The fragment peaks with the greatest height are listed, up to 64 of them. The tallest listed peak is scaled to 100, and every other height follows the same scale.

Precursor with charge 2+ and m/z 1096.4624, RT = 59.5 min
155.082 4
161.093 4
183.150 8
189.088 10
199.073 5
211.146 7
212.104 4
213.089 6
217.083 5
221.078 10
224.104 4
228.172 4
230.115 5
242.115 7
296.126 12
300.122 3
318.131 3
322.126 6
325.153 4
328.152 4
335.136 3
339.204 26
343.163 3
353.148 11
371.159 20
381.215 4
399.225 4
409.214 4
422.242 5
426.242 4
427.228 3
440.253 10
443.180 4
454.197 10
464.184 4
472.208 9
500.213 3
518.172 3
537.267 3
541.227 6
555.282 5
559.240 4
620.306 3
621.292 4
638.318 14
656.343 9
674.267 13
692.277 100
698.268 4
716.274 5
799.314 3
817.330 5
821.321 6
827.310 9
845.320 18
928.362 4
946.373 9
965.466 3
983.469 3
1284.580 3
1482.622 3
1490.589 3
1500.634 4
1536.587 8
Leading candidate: ESPLQTPTEDGSEEPGSETSD
Confidence: 90%
Mods: none; Mass error: +8.1 ppm; Observed mass: 2190.910 Da
Ion assignments: {"221.078": "y2", "322.126": "y3", "692.277": "y7", "821.321": "y8", "1536.587": "y15", "217.083": "b2", "555.282": "b5", "983.469": "b9", "1500.634": "b14", "674.267": "y7-H2O", "199.073": "b2-H2O", "296.126": "b3-H2O", "409.214": "b4-H2O", "537.267": "b5-H2O", "638.318": "b6-H2O", "965.466": "b9-H2O", "1482.622": "b14-H2O", "189.088": "a2", "155.082": "internal-PG", "183.150": "internal-PL-CO", "211.146": "internal-PL", "212.104": "internal-QT-H2O", "224.104": "internal-PGS-H2O", "230.115": "internal-QT", "242.115": "internal-PGS", "300.122": "internal-SET-H2O", "318.131": "internal-SET", "328.152": "internal-PTE", "339.204": "internal-PLQ", "371.159": "internal-EPGS", "440.253": "internal-PLQT", "443.180": "internal-PTED", "472.208": "internal-PGSET", "559.240": "internal-PGSETS"}

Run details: Derived from Homo sapiens. Experimental condition: material: postmortem brain; clinical group: progressive supranuclear palsy; treatment: pull-down with T18 anti-misfolded tau antibody. Digestion protease: trypsin. Fragment spectra were generated by HCD and measured on Q Exactive.